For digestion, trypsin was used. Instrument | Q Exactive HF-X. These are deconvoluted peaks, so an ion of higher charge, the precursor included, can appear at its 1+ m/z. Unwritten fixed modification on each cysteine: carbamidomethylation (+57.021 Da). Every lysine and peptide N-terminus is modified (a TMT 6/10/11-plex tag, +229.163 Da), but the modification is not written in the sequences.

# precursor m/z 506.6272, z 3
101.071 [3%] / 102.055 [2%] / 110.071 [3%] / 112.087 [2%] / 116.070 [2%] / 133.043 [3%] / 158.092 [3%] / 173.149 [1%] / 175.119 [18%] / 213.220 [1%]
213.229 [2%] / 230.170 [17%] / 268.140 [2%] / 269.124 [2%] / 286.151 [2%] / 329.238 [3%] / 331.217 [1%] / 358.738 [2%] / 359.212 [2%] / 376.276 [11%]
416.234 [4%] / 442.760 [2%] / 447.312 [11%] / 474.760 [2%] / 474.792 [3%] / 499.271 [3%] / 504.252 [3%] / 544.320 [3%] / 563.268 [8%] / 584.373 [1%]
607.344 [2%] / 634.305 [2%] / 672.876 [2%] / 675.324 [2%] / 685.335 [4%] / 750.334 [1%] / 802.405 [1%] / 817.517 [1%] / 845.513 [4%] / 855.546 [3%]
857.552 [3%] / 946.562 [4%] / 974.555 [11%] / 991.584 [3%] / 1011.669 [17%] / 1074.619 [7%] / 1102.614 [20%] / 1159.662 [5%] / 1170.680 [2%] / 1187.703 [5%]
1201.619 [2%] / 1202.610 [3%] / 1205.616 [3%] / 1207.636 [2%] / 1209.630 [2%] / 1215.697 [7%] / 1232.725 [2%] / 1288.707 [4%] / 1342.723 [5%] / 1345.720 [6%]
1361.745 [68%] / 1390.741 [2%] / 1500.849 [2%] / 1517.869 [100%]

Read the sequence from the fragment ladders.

With a charge of 3+, the precursor at m/z 506.6272 amounts to 1516.860 Da as a neutral molecule.

y series from the C-terminal end, starting value H2O + H+ (19.018):
y1 175.119: +156.101 = R
y(n) 544.320: +369.201 = a gap, left open
y(n) 802.405: +258.085 = perhaps E + E
y(n) 1159.662: +357.257 = K(+229.16)
What remains between the final y ion and the whole peptide (MH+)? 358.21 = E with the terminal +229.16

Beginning at a proton (1.007), read the b ions from the N-terminus:
b1 359.212: +358.205 = E with the terminal +229.16
b3 845.513: +486.301 = tentatively E + K(+229.16), order unknown
b4 974.555: +129.042 = E
b5 1102.614: +128.059 = Q
b6 1215.697: +113.083 = L/I
Gap from the last b ion to MH+ - H2O: 284.16 = tentatively Q + R, order unknown

From b 845.513, y 802.405 and the neutral mass: 129.04 = E
From b 1215.697, y 175.119 and the neutral mass: 128.06 = Q

The match is the peptide EKEEQLQR. Its calculated mass is 1516.862 Da. Caveat: nothing in these steps tells L from I.

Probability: 99%
Matched peaks:
y1 175.119
y4 544.320
y6 802.405
y6+++ 268.140
y7 1159.662
b1 359.212
b2++ 358.738
b3 845.513
b4 974.555
b5 1102.614
b6 1215.697
y1-NH3 158.092
y2-NH3 286.151
a1 331.217
a3 817.517
a4 946.562
a5 1074.619
a6 1187.703
prec 1517.869
immonium Q 101.071
immonium E 102.055
immonium R-NH3 112.087
intact tag 230.170